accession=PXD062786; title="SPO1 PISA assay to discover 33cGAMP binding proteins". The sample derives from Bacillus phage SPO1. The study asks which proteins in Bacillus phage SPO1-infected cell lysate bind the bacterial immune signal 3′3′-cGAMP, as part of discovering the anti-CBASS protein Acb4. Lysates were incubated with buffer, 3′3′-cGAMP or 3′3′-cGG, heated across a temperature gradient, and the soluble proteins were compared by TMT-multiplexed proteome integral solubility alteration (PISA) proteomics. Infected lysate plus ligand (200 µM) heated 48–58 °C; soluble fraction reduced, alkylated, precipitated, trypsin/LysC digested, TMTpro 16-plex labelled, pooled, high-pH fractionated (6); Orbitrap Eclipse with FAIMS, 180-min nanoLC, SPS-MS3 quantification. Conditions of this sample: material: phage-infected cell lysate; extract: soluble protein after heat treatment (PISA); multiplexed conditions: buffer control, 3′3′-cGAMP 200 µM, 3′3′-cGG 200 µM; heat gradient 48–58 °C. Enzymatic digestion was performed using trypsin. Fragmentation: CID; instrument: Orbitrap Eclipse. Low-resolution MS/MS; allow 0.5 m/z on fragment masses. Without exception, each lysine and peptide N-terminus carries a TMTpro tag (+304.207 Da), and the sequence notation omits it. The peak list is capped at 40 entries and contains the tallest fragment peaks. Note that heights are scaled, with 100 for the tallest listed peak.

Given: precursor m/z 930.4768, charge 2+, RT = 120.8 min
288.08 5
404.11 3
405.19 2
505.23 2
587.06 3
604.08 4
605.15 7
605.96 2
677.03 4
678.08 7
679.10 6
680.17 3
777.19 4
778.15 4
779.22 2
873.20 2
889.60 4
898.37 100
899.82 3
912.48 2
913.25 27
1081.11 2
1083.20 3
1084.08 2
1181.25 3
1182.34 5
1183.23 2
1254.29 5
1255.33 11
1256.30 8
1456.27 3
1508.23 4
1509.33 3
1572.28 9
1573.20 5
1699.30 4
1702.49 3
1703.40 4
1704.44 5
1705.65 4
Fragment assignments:
- y2 +IR, 288.08
- b6, 912.48
- b12, 1572.28
- b12 M+1, 1573.20
Candidates: {"SGNTTFM(ox)IGVEDIR": "60%", "another sequence or form": "40%"}